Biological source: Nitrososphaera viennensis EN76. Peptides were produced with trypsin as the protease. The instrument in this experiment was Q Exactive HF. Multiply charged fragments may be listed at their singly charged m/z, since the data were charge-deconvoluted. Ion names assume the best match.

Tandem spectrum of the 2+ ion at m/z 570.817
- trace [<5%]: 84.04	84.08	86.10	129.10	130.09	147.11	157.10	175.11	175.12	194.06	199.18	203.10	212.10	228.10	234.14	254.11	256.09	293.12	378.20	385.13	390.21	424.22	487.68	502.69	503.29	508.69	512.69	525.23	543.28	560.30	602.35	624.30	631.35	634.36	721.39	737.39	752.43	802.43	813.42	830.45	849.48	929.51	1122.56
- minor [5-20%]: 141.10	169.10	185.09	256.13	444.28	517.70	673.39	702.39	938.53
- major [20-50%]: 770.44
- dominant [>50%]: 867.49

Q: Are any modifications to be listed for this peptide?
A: Modifications to report: none.

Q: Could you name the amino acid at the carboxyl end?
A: Lysine (K).

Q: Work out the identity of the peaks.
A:
147.11: y1
234.14: y2
444.28: y4
602.35: y6
673.39: y7
770.44: y8
867.49: y9
938.53: y10
203.10: b2
129.10: y1-H2O
130.09: y1-NH3
752.43: y8-H2O
849.48: y9-H2O
185.09: b2-H2O
256.13: b3-H2O
175.11: a2
141.10: internal AP-CO
169.10: internal AP
424.22: internal PPAGT
84.08: immonium K-NH3
86.10: immonium L/I

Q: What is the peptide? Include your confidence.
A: TTAPPAGTPLSK
Conf.: 0.99
Could also be: none close

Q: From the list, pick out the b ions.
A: b2.

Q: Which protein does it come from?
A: CARDB domain-containing protein (NVIE_028570, A0A060HUM0), residues 54 to 65.

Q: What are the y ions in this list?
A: y1, y2, y4, y6, y7, y8, y9 and y10.